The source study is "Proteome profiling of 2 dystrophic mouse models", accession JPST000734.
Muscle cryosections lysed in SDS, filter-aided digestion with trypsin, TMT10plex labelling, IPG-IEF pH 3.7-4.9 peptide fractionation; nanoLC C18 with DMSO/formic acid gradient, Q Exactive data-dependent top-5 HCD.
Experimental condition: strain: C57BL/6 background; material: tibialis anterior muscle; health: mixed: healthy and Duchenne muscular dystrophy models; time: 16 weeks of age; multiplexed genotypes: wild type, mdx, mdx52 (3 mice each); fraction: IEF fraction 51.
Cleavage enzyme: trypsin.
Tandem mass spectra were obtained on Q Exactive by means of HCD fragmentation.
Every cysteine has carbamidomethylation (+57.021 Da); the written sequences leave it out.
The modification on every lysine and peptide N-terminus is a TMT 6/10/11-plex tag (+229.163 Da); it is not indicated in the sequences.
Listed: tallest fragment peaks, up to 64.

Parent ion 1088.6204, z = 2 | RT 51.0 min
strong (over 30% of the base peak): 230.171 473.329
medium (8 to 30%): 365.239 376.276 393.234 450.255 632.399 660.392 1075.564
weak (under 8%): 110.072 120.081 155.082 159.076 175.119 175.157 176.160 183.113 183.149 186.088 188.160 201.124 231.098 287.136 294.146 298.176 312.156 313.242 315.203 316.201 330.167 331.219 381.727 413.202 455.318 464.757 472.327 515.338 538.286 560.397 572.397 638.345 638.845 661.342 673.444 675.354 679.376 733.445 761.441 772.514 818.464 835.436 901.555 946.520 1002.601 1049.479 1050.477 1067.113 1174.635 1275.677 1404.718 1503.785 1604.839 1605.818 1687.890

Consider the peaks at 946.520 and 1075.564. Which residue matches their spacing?
Spacing 129.044 -> glutamate (E), residue mass 129.043.

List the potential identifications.
YGPLTGQEVTEVTVPK, 99%

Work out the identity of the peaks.
376.276: y1
473.329: y2
572.397: y3
673.444: y4
772.514: y5
901.555: y6
1002.601: y7
393.234: b1
450.255: b2
660.392: b4
761.441: b5
818.464: b6
946.520: b7
1075.564: b8
1174.635: b9
1275.677: b10
1404.718: b11
1503.785: b12
1604.839: b13
455.318: y2-H2O
365.239: a1
632.399: a4
733.445: a5
155.082: internal-GP
159.076: internal-TG
183.113: internal-VT-H2O
186.088: internal-GQ
201.124: internal-VT
231.098: internal-TE
287.136: internal-TGQ
298.176: internal-TVP
312.156: internal-EVT-H2O
330.167: internal-EVT
230.171: intact tag

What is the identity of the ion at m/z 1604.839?
What appears at m/z 1604.839 is b13, namely the first 13 residues (YGPLTGQEVTEVT), charge 1+.

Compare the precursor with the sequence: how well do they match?
The theoretical value, m/z 1088.6169, yields a relative error of +3.2 ppm.

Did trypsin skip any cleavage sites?
Zero.

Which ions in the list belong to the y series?
y1, y2, y3, y4, y5, y6 and y7.